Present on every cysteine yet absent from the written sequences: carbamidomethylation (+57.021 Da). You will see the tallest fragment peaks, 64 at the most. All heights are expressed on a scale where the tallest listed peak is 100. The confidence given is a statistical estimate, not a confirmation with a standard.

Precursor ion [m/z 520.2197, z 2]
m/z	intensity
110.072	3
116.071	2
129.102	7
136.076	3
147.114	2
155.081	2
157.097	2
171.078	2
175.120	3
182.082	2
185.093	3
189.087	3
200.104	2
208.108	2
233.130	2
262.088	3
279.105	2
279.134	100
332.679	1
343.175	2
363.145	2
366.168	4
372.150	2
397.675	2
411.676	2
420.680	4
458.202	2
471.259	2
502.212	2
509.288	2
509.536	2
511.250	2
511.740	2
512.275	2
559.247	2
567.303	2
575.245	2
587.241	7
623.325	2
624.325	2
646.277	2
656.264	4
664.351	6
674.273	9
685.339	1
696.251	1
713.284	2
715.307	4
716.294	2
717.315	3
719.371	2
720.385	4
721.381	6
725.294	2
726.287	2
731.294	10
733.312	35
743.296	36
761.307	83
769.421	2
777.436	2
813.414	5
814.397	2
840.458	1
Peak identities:
mz,ion
175.12,y1
696.25,y6
Shortlist:
1. TELCGSCGR: 0.85
Monoisotopic mass: 1038.4223 Da
Error: +2.5 ppm
Bonds covered: 2 of 8
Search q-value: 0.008
From protein: TRAF-type zinc finger domain-containing protein 1 (Trafd1, Q3UDK1)
Species: Mus musculus
Order taken from the database: T1-L3, C4-G8

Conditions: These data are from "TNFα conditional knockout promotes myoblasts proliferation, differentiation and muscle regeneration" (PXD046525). The sample under study is from Mus musculus. Protease: trypsin. Instrument: Orbitrap Exploris 480; fragmentation: HCD.